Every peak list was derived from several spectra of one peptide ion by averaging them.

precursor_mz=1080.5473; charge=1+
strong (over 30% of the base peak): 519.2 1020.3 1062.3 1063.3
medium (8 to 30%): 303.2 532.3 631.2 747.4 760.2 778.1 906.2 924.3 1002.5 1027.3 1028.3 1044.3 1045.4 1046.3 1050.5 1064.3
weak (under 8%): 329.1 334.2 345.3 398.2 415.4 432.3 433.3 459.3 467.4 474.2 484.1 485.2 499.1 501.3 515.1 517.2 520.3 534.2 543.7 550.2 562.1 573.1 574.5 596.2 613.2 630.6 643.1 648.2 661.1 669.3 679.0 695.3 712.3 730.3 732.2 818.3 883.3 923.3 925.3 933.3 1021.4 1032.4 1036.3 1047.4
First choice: FWVESEKR [99%]
Calculated mass: 1079.5400 Da
Explained intensity: 49%
Bond coverage: 4 of 7
From protein: Large ribosomal subunit protein bL28 (rpmB, P0A7M2)
Residues whose order the peaks leave open: F1-W2, V3-E4, S5-E6
Ion assignments: y2 at 303.2, y4 at 519.2, y4 M+1 at 520.3, b5-H2O or y5-NH3 at 631.2, y6 at 747.4, b6-H2O at 760.2, b6 at 778.1, b7 at 906.2, precursor-H2O at 1062.3, precursor-NH3 at 1063.3

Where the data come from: The biological source of the sample is Escherichia coli. Fragmentation technique: CID. Fragment tolerance: 0.5 m/z.